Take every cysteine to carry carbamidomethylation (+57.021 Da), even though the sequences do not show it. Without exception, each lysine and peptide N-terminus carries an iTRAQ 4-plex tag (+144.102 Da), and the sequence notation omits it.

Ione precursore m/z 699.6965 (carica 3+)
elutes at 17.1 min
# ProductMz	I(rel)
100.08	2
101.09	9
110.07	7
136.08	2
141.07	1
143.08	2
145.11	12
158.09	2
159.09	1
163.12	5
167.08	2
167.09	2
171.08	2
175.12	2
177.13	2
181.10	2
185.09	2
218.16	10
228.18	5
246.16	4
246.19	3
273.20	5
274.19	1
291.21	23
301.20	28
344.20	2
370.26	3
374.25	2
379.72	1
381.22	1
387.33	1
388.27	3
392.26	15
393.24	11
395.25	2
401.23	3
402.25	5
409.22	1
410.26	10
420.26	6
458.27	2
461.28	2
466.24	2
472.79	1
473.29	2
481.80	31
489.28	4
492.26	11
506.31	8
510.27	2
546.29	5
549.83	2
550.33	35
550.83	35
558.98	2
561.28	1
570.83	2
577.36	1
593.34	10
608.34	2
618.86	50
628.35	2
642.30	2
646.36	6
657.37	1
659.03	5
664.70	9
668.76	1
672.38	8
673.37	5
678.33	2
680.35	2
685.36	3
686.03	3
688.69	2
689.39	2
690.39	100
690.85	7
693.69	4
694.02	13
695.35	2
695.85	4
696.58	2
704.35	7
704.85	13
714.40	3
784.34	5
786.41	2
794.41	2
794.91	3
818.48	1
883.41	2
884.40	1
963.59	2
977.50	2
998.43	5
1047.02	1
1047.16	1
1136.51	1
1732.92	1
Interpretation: TYTCNVDHKPSNTK
How sure: secure, 99%
Other possibilities: -
Modifications: only the fixed ones
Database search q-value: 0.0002
Precursor neutral mass: 2096.068 Da
Identified fragments: [(291.21, "y1 +K"), (392.26, "y2 +T"), (506.31, "y3 +N"), (593.34, "y4 +S"), (690.39, "y5 +P"), (481.80, "y6++ +K"), (550.33, "y7++ +H"), (657.37, "y9++ +VD"), (714.40, "y10++ +N"), (794.41, "y11++ +C"), (246.16, "b1 +T"), (409.22, "b2 +Y"), (510.27, "b3 +T"), (784.34, "b5 +CN"), (883.41, "b6 +V"), (998.43, "b7 +D"), (704.35, "b9++ +HK"), (273.20, "y1-H2O"), (274.19, "y1-NH3"), (374.25, "y2-H2O"), (489.28, "y3-NH3"), (672.38, "y5-H2O"), (673.37, "y5-NH3"), (472.79, "y6-H2O++"), (473.29, "y6-NH3++"), (492.26, "b3-H2O"), (695.35, "b9-H2O++"), (218.16, "a1"), (381.22, "a2"), (693.69, "parent-H2O+++"), (694.02, "parent-NH3+++"), (167.08, "PS-H2O internal"), (185.09, "PS internal"), (370.26, "KP internal"), (410.26, "HK internal"), (110.07, "imm H"), (136.08, "imm Y"), (145.11, "tag ion"), (550.83, "y7++ M+1"), (794.91, "y11++ M+1")]

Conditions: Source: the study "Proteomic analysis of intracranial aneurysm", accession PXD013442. Sample: Homo sapiens. The study examines the proteomic basis of intracranial aneurysm formation, rupture and subsequent cerebral vasospasm. Pooled brain vessel tissue and serum from three patient subgroups with intracranial aneurysm and a control group without cerebrovascular disorder were compared by iTRAQ labelling, with each run holding all four groups. Conditions of this sample: material: brain vessel tissue; groups in itraq mix: control and three intracranial aneurysm subgroups (pooled). Digested with trypsin. The instrument was LTQ Orbitrap, and the fragmentation method was HCD.